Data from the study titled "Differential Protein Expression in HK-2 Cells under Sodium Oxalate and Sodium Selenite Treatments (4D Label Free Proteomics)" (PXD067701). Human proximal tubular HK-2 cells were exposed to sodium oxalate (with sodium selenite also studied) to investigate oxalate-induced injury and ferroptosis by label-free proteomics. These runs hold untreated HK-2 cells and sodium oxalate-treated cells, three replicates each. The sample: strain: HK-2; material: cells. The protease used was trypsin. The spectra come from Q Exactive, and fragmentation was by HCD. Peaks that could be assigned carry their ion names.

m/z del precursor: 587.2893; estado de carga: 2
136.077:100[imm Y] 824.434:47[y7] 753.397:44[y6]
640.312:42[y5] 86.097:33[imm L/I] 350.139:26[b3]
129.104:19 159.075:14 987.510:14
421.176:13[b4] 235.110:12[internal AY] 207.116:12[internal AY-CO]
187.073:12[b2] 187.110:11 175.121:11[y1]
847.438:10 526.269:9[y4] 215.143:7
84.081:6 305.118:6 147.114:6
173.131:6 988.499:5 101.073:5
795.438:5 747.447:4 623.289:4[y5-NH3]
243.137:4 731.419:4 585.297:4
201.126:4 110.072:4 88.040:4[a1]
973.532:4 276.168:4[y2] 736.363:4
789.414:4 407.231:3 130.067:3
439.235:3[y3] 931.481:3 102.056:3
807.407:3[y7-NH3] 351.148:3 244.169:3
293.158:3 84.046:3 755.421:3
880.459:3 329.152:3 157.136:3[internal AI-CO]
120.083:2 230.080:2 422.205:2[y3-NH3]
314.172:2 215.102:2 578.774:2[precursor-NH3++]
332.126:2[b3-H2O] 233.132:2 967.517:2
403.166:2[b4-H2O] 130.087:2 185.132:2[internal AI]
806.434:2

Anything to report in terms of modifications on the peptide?
Negative.

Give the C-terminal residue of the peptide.
Arginine [R].

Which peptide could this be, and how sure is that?
DAYAINSYTR
Assignment confidence: 99%

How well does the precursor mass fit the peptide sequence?
That is an error of +15.2 ppm, since the calculated m/z is 587.2804.